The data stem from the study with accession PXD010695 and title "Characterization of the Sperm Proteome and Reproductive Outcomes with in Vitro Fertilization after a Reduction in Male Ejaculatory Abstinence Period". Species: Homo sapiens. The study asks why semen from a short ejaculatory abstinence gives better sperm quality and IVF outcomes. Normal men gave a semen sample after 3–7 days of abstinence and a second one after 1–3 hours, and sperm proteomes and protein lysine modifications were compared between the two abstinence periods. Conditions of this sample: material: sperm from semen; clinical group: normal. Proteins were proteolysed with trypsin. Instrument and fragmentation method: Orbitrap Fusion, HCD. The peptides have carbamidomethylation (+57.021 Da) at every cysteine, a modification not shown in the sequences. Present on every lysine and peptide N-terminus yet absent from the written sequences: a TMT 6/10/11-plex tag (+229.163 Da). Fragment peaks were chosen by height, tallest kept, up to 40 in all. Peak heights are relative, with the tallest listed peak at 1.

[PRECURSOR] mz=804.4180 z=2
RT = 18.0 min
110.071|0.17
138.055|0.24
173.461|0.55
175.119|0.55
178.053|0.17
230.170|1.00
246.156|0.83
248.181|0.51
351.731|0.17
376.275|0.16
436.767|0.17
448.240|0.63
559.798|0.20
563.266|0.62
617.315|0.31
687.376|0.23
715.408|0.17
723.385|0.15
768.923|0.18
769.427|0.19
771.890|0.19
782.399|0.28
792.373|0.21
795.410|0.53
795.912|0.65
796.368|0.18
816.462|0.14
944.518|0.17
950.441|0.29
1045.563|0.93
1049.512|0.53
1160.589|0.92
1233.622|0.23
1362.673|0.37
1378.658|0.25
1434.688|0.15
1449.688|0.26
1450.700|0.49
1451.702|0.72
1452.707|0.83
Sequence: W[Dioxidation]DTQTGVIAEAR
Chance of being right: 0.90
Runners-up: none in contention
Modifications: dioxidation on W1
Error: +3.8 ppm
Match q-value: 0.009
Residues the ladder does not order: I8-A9
Identified fragments:
| m/z | ion |
|---|---|
| 175.12 | y1 |
| 230.17 | tag ion |
| 246.16 | y2 |
| 448.24 | b1 |
| 563.27 | b2 |
| 715.41 | y7 |
| 792.37 | b4 |
| 795.41 | prec-H2O++ |
| 795.91 | prec-H2O++ isotope |
| 816.46 | y8 |
| 944.52 | y9 |
| 950.44 | b6 |
| 1045.56 | y10 |
| 1049.51 | b7 |
| 1160.59 | y11 |
| 1233.62 | b9 |
| 1362.67 | b10 |